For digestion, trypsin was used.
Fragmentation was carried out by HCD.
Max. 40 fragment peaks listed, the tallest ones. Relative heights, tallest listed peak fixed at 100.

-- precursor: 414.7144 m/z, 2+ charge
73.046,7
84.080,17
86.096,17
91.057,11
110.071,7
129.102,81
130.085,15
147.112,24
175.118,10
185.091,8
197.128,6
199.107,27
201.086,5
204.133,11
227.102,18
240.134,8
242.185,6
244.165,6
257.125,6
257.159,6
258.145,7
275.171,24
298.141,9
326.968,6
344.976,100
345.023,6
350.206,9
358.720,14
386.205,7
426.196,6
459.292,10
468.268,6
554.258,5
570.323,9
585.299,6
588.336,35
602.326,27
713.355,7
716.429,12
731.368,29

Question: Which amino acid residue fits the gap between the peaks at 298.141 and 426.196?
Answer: Gap 128.055: glutamine (Q), residue mass 128.059.

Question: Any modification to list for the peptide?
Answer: No reportable modification.

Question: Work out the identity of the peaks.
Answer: 147.112 [y1], 275.171 [y2], 602.326 [y5], 731.368 [y6], 227.102 [b2], 298.141 [b3], 426.196 [b4], 554.258 [b5], 129.102 [y1-H2O], 130.085 [y1-NH3], 257.159 [y2-H2O], 258.145 [y2-NH3], 386.205 [y3-NH3], 585.299 [y5-NH3], 713.355 [y6-H2O], 199.107 [a2], 84.080 [Imm-K-NH3]

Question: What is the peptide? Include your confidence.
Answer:
1. PEAQQQK (0.99)

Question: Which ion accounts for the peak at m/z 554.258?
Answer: m/z 554.258: b5, the first 5 residues (PEAQQ), charge 1+.

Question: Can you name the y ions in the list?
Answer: y1, y2, y5 and y6.

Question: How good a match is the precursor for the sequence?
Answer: The error is +0.6 ppm, given a calculated m/z of 414.7141.

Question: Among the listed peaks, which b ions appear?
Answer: b2, b3, b4 and b5.